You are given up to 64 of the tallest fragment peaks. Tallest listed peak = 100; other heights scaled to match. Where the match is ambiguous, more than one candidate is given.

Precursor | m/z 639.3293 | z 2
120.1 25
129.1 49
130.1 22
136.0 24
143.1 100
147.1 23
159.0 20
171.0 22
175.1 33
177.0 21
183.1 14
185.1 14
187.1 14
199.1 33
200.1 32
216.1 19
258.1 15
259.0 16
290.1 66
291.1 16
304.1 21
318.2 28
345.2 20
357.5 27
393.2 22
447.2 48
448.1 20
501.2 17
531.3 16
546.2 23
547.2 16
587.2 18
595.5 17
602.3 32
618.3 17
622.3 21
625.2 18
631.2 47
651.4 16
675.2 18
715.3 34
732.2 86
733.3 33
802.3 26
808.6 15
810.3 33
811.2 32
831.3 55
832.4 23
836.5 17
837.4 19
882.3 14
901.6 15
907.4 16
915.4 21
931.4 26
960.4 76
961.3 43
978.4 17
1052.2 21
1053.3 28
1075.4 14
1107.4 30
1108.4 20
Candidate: [+57.0215]-LFEVGGSPASTR, 0.85
Calculated monoisotopic mass: 1276.6412 Da | Mass error: +2.3 ppm | Intensity explained: 50% | Bonds covered: 9 of 11 | Precursor neutral mass: 1276.644 Da | Order taken from the database: P8-A9, S10-T11
Ion assignments: 120.1 (imm F) | 143.1 (a1) | 171.0 (b1) | 175.1 (y1) | 258.1 (y2-H2O) | 259.0 (y2-NH3) | 290.1 (a2) | 318.2 (b2) | 447.2 (b3) | 448.1 (b3 M+1) | 531.3 (y5) | 546.2 (b4) | 618.3 (y6) | 631.2 (p-NH3^2+) | 675.2 (y7) | 732.2 (y8) | 733.3 (y8 M+1) | 831.3 (y9) | 832.4 (y9 M+1) | 915.4 (b9) | 960.4 (y10) | 961.3 (y10 M+1) | 1107.4 (y11) | 1108.4 (y11 M+1)

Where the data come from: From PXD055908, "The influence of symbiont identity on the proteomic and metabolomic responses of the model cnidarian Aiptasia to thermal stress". Organism(s): Exaiptasia diaphana. Conditions of this sample: material: host tissue fraction (symbionts removed). Cleavage enzyme: trypsin. Acquired on Orbitrap Fusion Lumos with HCD. Fragments were measured at unit resolution, so match them within 0.5 m/z.